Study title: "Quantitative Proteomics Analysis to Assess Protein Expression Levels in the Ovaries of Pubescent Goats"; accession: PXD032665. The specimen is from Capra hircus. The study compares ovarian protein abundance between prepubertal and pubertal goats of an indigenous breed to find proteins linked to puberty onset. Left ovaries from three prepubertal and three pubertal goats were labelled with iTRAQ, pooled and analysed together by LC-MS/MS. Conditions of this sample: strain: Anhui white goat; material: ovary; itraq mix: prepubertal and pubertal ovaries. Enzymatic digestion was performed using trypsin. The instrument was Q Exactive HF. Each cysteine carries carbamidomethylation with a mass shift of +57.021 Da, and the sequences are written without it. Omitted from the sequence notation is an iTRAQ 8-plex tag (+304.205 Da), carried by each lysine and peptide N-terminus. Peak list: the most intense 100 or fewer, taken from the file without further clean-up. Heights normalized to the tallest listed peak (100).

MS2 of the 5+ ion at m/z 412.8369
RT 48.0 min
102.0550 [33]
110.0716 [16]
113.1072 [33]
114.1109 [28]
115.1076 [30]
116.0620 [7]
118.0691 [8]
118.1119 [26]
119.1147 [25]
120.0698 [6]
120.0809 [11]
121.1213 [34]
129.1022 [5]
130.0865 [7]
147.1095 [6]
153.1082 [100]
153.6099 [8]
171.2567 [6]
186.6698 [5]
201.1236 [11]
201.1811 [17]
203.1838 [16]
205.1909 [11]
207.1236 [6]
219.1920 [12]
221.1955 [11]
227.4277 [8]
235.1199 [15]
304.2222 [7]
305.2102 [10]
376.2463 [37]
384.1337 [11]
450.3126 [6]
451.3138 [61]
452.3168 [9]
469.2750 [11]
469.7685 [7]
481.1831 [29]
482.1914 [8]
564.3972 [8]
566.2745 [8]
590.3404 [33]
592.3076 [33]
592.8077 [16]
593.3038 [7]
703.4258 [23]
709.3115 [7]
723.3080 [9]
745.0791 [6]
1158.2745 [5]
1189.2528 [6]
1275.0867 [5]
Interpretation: AVDIPHMDIEALK (confidence 99%)
PTMs: only the fixed ones
Elemental formula: C78[13C]14H154N22[15N]2O26S
Calculated mass: 2059.1597 Da
Explained intensity: 61%
Bond coverage: 7 of 12
Order not shown by the fragments: V2-D3, P5-H6, M7-D8, I9-A11
What each peak is:
- E immonium, 102.0550
- H immonium, 110.0716
- tag reporter, 113.1072
- tag reporter, 114.1109
- tag reporter, 115.1076
- tag reporter, 118.1119
- tag reporter, 119.1147
- tag reporter, 121.1213
- tag ion, 305.2102
- b1, 376.2463
- int(HMD), 384.1337
- y1, 451.3138
- y1 isotope, 452.3168
- b6²⁺, 469.2750
- int(PHMD), 481.1831
- y2, 564.3972
- b3, 590.3404
- b8²⁺, 592.3076
- b8²⁺ isotope, 592.8077
- b8²⁺ 2nd isotope, 593.3038
- b4, 703.4258
- int(PHMDIE), 723.3080